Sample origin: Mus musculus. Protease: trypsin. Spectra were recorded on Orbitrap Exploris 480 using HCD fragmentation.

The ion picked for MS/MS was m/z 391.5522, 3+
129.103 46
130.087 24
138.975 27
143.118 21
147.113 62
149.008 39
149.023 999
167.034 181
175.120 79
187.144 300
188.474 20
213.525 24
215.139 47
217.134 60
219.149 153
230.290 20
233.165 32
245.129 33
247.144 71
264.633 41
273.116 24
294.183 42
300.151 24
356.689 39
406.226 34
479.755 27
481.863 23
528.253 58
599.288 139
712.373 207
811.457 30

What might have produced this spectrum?
1. TLFVLAHTDR (near certain)

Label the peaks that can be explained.
y1 (175.120); y4 (528.253); y4²⁺ (264.633); y5 (599.288); y5²⁺ (300.151); y6 (712.373); y6²⁺ (356.689); y7 (811.457); y7²⁺ (406.226); y8²⁺ (479.755); b2 (215.139); y2-NH3 (273.116); a2 (187.144)

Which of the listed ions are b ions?
b2.